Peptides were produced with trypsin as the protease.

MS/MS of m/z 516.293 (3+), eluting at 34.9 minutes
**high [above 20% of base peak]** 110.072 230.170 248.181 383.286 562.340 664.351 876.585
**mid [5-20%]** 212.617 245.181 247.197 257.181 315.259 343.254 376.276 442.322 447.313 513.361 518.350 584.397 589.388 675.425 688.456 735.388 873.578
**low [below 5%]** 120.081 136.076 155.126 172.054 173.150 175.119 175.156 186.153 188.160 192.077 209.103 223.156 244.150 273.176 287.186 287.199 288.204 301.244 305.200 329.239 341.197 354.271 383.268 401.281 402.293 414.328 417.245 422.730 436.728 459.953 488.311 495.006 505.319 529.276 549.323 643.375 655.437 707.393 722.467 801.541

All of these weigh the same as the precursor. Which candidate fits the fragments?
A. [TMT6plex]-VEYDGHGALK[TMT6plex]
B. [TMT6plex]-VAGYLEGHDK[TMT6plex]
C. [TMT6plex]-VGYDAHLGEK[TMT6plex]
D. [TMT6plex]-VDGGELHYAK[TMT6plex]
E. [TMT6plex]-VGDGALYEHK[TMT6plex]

Option C. The number of matched b and y ions is 3 for A, 2 for B, 9 for C, 3 for D and 2 for E.

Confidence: 99%
Annotation: 230.170 = whole tag, 110.072 = imm(H), 664.351 = b4, 562.340 = y3, 735.388 = b5, 376.276 = y1, 675.425 = y4, 707.393 = a5, 549.323 = b3, 436.728 = b6++, 329.239 = b1, 505.319 = y2, 136.076 = imm(Y), 301.244 = a1